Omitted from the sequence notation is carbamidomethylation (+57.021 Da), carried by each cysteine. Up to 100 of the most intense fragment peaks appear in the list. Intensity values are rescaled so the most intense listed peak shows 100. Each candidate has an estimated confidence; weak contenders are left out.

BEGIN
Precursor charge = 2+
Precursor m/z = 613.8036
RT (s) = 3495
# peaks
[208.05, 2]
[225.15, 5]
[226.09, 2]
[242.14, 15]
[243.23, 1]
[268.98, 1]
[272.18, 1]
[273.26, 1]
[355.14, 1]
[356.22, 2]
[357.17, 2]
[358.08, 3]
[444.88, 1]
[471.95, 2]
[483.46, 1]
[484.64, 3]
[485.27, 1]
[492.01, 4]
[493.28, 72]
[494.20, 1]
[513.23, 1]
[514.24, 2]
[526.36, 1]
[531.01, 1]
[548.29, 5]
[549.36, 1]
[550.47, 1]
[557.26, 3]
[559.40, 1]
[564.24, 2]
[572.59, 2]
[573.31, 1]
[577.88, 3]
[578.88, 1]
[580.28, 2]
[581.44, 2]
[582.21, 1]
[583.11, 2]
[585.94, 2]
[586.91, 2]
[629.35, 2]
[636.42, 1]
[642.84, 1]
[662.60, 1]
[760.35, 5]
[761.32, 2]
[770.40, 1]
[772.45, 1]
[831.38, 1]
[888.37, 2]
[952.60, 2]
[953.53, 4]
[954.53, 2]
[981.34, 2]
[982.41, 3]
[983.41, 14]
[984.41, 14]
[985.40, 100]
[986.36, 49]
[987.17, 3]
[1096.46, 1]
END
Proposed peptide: IQPQMDMVEK[+8.0142] (confidence 99%)
Mods: a heavy SILAC label on K10
Molecular formula: C45[13C]6H87N11[15N]2O17S2
Calculated monoisotopic mass: 1225.5926 Da
Precursor error: +0.0 ppm
Intensity explained: 70%
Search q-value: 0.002
Protein match: Ketosamine-3-kinase (FN3KRP, Q9HA64)
Position in protein: 173-182
Species: Homo sapiens
Observed mass: 1225.593 Da
Residues the ladder does not order: D6-K10
Labelled peaks: 985.40 y8; 493.28 y8++; 986.36 y8 isotope; 242.14 b2; 548.29 y9-H2O++; 760.35 y6; 225.15 b2-NH3; 557.26 y9++; 761.32 y6 isotope; 629.35 y5; 888.37 y7

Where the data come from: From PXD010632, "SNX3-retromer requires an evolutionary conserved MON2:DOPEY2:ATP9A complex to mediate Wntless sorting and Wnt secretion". The sample originates from Homo sapiens. Recorded for this sample: strain: RPE-1; material: cell lysate; extract: GFP nanotrap immunoprecipitation; silac channels: GFP (light), GFP-SNX3 (medium), GFP-SNX12 (heavy). Proteins were proteolysed with trypsin. Note that the data were acquired on LTQ Orbitrap Velos with CID fragmentation. Fragment masses are of low resolution, good to about 0.5 m/z.